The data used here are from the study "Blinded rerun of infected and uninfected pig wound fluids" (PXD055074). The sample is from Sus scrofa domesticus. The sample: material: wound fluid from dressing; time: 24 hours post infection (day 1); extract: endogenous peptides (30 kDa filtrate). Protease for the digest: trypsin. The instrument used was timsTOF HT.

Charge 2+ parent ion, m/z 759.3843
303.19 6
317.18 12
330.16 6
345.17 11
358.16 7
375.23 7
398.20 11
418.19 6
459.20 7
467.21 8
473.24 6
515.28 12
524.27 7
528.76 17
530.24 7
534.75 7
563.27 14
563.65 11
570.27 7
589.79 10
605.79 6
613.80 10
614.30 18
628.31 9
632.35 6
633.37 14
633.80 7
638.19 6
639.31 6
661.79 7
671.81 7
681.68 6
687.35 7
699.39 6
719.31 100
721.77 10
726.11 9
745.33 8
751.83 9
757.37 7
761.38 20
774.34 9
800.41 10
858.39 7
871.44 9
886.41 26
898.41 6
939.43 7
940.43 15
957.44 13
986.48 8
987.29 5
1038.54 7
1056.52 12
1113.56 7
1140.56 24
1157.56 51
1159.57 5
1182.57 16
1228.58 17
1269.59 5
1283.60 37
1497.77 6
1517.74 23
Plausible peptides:
#1 TVEEAENIAVTSGVV (99%)
Modified residues: none
Calculated monoisotopic mass: 1516.7621 Da
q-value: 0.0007
Precursor neutral mass: 1516.754 Da
Ions assigned: 330.16 is b3 | 358.16 is VEE internal | 459.20 is b4 | 530.24 is b5 | 632.35 is y7 | 886.41 is b8 | 939.43 is b9-H2O | 957.44 is b9 | 1056.52 is b10 | 1157.56 is b11 | 1283.60 is b13-H2O